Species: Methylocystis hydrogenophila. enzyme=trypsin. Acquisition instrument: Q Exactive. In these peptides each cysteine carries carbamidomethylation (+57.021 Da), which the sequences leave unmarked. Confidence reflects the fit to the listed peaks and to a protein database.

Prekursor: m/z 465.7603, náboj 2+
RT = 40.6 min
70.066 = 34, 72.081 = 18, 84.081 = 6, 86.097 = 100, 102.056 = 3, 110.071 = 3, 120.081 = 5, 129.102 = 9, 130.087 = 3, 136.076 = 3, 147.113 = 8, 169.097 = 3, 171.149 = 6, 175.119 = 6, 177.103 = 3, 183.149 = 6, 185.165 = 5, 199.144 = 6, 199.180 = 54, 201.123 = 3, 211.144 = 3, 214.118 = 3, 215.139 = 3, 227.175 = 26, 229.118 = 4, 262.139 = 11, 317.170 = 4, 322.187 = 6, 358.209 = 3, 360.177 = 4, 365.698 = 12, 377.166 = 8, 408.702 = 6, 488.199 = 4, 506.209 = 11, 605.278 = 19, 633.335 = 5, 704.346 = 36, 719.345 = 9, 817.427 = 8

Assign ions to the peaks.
{"147.11": "y1", "262.14": "y2", "377.17": "y3", "506.21": "y4", "605.28": "y5", "704.35": "y6", "817.43": "y7", "227.18": "b2", "129.10": "y1-H2O", "130.09": "y1-NH3", "488.20": "y4-H2O", "199.18": "a2", "171.15": "internal VV-CO", "199.14": "internal VV", "201.12": "internal VE-CO", "229.12": "internal VE", "72.08": "Imm-V", "84.08": "Imm-K-NH3", "86.10": "Imm-L/I", "102.06": "Imm-E"}

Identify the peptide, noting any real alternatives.
LLVVEDDK, 0.99

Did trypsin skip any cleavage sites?
No missed cleavages.

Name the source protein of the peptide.
DNA-binding response regulator (LMG27198_10410, A0A9W6LR94, Methylocystis echinoides), residues 3 to 10; number of other genes with the same peptide: 2.

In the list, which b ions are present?
b2.

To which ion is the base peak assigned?
m/z 86.097, ion Imm-L/I, the immonium ion of leucine or isoleucine.